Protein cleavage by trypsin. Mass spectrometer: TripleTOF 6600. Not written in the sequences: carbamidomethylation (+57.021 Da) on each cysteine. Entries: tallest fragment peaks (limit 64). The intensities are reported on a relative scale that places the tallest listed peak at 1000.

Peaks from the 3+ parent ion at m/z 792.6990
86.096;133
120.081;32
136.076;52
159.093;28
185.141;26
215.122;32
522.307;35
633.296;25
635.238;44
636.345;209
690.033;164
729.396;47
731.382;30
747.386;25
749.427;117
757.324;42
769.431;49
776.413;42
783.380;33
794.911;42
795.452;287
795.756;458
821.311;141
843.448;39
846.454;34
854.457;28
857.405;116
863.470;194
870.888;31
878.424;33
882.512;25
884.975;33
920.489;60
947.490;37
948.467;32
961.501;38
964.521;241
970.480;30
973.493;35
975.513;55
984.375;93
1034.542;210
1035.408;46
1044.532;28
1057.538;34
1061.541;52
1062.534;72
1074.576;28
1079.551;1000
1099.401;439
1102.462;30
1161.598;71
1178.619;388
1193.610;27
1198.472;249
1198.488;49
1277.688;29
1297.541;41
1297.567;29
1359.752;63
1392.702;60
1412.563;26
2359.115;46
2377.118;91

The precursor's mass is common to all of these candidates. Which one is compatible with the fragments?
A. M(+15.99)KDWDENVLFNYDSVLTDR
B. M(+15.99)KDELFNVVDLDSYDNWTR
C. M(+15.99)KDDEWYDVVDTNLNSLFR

(C)
Tally of matched b and y ions: 1 for A, 1 for B and 18 for C.

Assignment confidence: very high, 99%
Ions assigned: 522.307 = y4, 636.345 = y5, 749.427 = y6, 863.470 = y7, 964.521 = y8, 1079.551 = y9, 1178.619 = y10, 1277.688 = y11, 1392.702 = y12, 635.238 = b5, 821.311 = b6, 984.375 = b7, 1099.401 = b8, 1198.472 = b9, 1297.541 = b10, 1412.563 = b11, 757.324 = b12²⁺, 870.888 = b14²⁺, 846.454 = y7-NH3, 947.490 = y8-NH3, 1061.541 = y9-H2O, 1062.534 = y9-NH3, 1161.598 = y10-NH3, 1035.408 = b8-CH4SO, 86.096 = imm. L/I, 120.081 = imm. F, 136.076 = imm. Y, 159.093 = imm. W